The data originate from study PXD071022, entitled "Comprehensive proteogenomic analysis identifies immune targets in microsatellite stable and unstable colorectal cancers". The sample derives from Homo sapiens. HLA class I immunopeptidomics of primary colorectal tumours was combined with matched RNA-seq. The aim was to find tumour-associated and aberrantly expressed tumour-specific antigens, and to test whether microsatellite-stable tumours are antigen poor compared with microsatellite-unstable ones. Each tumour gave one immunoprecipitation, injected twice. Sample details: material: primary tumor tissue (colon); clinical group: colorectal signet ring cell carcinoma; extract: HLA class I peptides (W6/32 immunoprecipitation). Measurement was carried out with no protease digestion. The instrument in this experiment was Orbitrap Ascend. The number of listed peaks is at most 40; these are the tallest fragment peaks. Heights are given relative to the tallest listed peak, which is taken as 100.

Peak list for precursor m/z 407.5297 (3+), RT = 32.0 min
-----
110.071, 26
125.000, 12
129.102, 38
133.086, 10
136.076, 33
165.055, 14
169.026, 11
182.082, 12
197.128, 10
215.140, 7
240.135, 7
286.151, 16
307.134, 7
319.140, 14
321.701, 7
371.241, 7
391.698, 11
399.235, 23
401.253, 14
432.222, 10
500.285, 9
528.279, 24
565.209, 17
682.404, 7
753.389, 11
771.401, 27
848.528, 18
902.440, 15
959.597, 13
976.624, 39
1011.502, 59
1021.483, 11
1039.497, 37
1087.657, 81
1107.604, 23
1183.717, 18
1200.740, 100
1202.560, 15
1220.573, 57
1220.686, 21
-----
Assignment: RELEKDMHY [secure]
Mods: none | Mass error: +1.4 ppm | Matched intensity: 45% | Cleavages seen: 7 of 8 | Precursor neutral mass: 1219.567 Da
Interpreted peaks:
110.071	immonium H
136.076	immonium Y
182.082	y1
286.151	b2
319.140	y2
371.241	a3
399.235	b3
500.285	a4
528.279	b4
565.209	y4
753.389	b6-H2O
771.401	b6
902.440	b7
1011.502	a8
1021.483	b8-H2O
1039.497	b8
1220.573	precursor